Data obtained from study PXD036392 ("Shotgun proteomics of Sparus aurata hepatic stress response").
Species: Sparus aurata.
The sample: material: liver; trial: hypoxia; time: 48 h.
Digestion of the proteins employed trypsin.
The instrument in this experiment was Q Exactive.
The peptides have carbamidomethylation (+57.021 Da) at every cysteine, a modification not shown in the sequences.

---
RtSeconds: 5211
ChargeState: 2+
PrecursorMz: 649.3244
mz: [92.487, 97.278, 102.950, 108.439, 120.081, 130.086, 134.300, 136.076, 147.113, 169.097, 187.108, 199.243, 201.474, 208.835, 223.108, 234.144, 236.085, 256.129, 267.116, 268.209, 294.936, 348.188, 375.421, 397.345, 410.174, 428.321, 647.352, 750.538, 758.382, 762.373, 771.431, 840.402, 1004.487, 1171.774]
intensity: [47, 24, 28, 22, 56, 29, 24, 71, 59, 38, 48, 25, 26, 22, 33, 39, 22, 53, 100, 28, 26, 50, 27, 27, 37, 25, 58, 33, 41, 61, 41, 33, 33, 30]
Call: VSSYVDWINSK [0.99]
Modified residues: none; Elemental formula: C59H88N14O19; Calculated mass: 1296.6350 Da; Precursor mass error: -0.6 ppm; Matched intensity: 38%; Backbone bonds with an ion: 6 of 10; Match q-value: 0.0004; Protein match: Elastase 2 like (LOC115584357, A0A671X6W7); Protein positions: 254-264; Taxon: Sparus aurata; Residues the ladder does not order: V1-S2, S3-V5, W7-I8
Peak identities: 147.113 (y1) | 234.144 (y2) | 348.188 (y3) | 647.352 (y5) | 762.373 (y6) | 187.108 (b2) | 130.086 (y1-NH3) | 169.097 (b2-H2O) | 256.129 (b3-H2O) | 136.076 (imm. Y)